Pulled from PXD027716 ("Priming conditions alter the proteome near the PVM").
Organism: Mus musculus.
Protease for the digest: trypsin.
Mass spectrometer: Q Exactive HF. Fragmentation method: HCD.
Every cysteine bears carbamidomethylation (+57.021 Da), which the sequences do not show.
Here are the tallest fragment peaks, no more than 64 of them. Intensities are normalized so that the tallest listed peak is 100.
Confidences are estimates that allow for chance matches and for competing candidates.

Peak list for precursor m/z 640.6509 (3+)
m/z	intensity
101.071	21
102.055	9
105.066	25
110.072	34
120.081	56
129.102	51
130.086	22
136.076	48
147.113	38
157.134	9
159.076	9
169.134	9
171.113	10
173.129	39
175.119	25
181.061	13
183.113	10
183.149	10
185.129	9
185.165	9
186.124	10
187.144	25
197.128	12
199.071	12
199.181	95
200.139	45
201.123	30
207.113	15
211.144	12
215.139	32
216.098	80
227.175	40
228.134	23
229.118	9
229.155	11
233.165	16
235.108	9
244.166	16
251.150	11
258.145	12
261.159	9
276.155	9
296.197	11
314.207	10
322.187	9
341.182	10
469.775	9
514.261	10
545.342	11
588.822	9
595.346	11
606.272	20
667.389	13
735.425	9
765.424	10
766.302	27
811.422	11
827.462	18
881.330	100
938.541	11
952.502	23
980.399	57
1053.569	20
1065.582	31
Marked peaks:
| m/z | ion |
|---|---|
| 101.071 | immonium Q |
| 102.055 | immonium E |
| 129.102 | y1-H2O |
| 130.086 | y1-NH3 |
| 147.113 | y1 |
| 199.181 | a2 |
| 227.175 | b2 |
| 258.145 | y2-H2O |
| 276.155 | y2 |
| 296.197 | b3-H2O |
| 314.207 | b3 |
| 606.272 | y5 |
| 766.302 | y6 |
| 827.462 | b8 |
| 881.330 | y7 |
| 980.399 | y8 |
Plausible peptides:
- LISLSAQNLVDCSNEEK [secure]
Modifications: only the fixed ones
Formula: C79H134N22O31S
Error: +0.1 ppm
Explained intensity: 38%
Protein: Cathepsin S (Ctss, O70370)
Taxon: Mus musculus
Precursor neutral mass: 1918.931 Da
Residues whose order the peaks leave open: L4-N8, S13-E15